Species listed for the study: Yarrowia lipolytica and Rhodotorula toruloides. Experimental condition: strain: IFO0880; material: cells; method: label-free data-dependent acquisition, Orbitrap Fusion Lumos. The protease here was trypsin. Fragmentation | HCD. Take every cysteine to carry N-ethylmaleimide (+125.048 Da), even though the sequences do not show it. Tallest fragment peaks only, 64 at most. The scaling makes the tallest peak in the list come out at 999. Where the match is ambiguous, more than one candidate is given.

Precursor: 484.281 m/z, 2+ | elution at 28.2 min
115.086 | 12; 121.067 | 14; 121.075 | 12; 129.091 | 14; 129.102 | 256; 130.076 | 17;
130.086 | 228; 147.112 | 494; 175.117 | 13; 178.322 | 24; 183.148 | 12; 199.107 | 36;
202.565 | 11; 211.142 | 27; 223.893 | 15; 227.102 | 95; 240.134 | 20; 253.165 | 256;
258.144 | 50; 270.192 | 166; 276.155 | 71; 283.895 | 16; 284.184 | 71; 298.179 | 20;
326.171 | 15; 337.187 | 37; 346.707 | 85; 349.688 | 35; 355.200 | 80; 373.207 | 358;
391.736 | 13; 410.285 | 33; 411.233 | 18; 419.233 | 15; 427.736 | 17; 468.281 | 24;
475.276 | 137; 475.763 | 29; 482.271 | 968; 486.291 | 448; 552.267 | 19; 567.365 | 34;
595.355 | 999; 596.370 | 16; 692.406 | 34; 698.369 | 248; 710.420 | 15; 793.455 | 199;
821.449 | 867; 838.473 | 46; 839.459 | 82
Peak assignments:
- 147.112: y1
- 276.155: y2
- 373.207: y3
- 486.291: y4
- 698.369: y6
- 349.688: y6^2+
- 427.736: y7^2+
- 270.192: b2
- 482.271: b4
- 595.355: b5
- 298.179: b5^2+
- 692.406: b6
- 346.707: b6^2+
- 821.449: b7
- 129.102: y1-18
- 130.086: y1-17
- 258.144: y2-18
- 355.200: y3-18
- 468.281: y4-18
- 253.165: b2-17
- 793.455: a7
- 475.276: precursor-18^2+
- 475.763: precursor-17^2+
- 183.148: internal LP-28
- 199.107: internal PE-28
- 211.142: internal LP
- 227.102: internal PE
- 326.171: internal PDL
- 552.267: internal PDLPE
Candidate sequences: {"LRPDLPEK": 0.99}
Modifications: none
Matched intensity: 92%
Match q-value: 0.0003
Precursor neutral mass: 966.547 Da
Residues the ladder does not order: P3-D4